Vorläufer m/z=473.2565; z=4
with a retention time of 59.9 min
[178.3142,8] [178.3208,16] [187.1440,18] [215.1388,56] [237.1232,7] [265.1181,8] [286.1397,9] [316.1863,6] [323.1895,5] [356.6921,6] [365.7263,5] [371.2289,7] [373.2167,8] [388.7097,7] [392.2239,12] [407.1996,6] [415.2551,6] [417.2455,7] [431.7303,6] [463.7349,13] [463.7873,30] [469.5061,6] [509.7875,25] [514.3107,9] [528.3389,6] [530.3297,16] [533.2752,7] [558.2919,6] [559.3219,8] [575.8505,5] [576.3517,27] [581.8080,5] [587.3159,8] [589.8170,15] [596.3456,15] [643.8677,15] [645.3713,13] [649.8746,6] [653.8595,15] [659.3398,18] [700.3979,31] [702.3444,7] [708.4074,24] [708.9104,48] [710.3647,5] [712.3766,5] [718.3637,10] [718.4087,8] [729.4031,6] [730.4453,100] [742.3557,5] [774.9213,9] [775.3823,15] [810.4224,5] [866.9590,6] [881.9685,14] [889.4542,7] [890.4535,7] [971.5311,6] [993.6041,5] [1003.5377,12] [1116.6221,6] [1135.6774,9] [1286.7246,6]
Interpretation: HGIGTFVLEQHTQPGLR
Conf.: highly likely
Modified residues: none
Elemental formula: C84H132N26O24
Error: +3.2 ppm
Share of listed intensity explained: 7%
Bond coverage: 5 of 16
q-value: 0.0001
Residues the ladder does not order: H1-V7, Q10-G15
Annotated peaks:
356.6921,b7++
533.2752,y9++
581.8080,z10++
589.8170,y10++
712.3766,b7
729.4031,c7
810.4224,c15++
866.9590,c16++
971.5311,c9
Likely also present: TITVLIER (2+, m/z 472.79): b2 215.1388, b3 316.1863, b4 415.2551, y3 417.2455, b5 528.3389, y4 530.3297, y6 730.4453

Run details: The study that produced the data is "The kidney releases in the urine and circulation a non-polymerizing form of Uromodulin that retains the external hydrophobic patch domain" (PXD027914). Recorded for this sample: organism: Homo sapiens; method: Orbitrap Fusion Lumos, trypsin digest, EThcD. Proteins were digested with trypsin. Which fragmentation method? EThcD.